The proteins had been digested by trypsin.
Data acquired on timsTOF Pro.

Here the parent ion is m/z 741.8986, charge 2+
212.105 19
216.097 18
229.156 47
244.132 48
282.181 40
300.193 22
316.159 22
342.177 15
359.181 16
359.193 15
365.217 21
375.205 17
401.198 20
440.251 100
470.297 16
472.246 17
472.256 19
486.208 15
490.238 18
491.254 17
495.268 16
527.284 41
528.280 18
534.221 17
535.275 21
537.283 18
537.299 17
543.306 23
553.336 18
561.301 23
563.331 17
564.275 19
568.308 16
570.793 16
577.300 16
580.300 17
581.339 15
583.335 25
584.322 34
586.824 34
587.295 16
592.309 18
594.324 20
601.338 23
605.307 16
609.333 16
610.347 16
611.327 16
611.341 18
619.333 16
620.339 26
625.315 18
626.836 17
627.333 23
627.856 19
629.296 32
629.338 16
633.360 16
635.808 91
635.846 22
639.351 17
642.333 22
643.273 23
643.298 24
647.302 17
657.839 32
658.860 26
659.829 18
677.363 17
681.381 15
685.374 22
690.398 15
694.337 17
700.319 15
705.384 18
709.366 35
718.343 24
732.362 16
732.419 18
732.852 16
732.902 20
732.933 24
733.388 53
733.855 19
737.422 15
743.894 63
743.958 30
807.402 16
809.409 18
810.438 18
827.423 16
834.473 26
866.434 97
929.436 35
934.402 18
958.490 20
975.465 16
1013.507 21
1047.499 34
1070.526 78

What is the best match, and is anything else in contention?
  VSLIGFGTFSVAER (confidence 99%)

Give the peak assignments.
ion	m/z
y(8)	866.434
y(10)	1070.526
prec-NH3^2+	733.388
b(3)-H2O	282.181
y(5)	561.301
b(3)	300.193
y(9)	1013.507
prec-H2O^2+	732.902
y(11)^2+	592.309
y(7)	809.409
y(3)	375.205
b(5)	470.297

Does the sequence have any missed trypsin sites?
No site was missed.